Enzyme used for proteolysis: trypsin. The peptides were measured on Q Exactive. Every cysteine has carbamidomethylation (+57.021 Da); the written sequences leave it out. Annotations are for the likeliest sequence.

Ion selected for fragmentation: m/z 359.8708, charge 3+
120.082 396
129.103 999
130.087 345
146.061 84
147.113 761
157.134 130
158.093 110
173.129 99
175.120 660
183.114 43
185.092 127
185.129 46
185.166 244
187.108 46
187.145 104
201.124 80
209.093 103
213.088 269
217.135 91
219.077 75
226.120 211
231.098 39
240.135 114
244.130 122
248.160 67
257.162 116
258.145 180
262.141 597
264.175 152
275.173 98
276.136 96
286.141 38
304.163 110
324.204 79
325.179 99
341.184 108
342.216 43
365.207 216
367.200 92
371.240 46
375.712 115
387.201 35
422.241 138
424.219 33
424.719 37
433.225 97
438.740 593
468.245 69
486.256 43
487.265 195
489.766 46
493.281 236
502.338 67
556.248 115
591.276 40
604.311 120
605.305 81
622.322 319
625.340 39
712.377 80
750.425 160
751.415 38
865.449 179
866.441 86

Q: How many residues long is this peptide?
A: Peptide length = 9 residues.

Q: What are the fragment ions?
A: {"147.113": "y1 +K", "275.173": "y2 +Q", "422.241": "y3 +F", "493.281": "y4 +A", "622.322": "y5 +E", "750.425": "y6 +K", "375.712": "y6^2+", "865.449": "y7 +D", "433.225": "y7^2+", "489.766": "y8^2+ +L", "129.103": "y1-18", "130.087": "y1-17", "257.162": "y2-18", "258.145": "y2-17", "604.311": "y5-18", "367.200": "y6-17^2+", "424.219": "y7-18^2+", "424.719": "y7-17^2+", "185.166": "a2", "486.256": "LDKE internal", "120.082": "F immonium"}

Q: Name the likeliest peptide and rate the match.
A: VLDKEAFQK (0.99)

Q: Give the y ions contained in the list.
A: y1, y2, y3, y4, y5, y6, y7 and y8.

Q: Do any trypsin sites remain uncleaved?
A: The sequence shows 1: after K4.